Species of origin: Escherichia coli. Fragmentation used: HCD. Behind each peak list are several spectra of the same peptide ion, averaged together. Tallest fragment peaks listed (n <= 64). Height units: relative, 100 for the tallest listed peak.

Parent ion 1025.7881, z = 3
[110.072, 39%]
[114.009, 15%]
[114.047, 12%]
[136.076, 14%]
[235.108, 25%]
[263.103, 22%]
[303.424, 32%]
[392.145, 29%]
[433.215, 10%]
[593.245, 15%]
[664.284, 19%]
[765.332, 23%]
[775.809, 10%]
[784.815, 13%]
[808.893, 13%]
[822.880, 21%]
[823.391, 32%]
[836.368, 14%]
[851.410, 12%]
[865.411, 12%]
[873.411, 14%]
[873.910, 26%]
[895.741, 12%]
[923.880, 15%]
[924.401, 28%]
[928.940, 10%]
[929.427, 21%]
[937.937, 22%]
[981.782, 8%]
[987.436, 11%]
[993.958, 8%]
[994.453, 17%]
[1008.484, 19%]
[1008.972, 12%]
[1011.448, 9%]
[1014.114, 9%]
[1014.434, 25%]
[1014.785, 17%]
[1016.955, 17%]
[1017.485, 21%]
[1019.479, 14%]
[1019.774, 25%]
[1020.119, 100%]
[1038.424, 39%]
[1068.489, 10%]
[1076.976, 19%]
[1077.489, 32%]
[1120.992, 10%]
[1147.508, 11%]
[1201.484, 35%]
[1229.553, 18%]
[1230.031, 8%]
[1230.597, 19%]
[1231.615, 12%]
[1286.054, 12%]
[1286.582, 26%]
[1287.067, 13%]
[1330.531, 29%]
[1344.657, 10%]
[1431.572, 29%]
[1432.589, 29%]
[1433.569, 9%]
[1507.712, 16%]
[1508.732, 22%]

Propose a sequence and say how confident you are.
DFELNGGIRLDNYHTEYDSATAC(+57.02)GGSGR
ID confidence: near certain, 99%
Next best: none

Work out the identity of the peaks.
1020.119  precursor-NH3³⁺
110.072  imm H
1038.424  y11
1201.484  y12
823.391  b14²⁺ isotope
1077.489  b18²⁺ isotope
1432.589  y14 isotope
392.145  b3
1431.572  y14
1330.531  y13
873.910  b15²⁺ isotope
235.108  a2
1019.774  precursor-H2O³⁺
765.332  y8
1508.732  b13 isotope
937.937  b16²⁺
263.103  b2
822.880  b14²⁺
929.427  b16-NH3²⁺
1076.976  b18²⁺
664.284  y7
1230.597  b11
1507.712  b13
593.245  y6
136.076  imm Y
873.411  b15²⁺
836.368  y9
1019.479  b17²⁺
784.815  y15²⁺
1286.054  y24²⁺
1231.615  b11 isotope
1147.508  b20-NH3²⁺
987.436  y27³⁺
1344.657  b12
433.215  y5
928.940  b16-H2O²⁺
775.809  y15-H2O²⁺
1433.569  y14 2nd isotope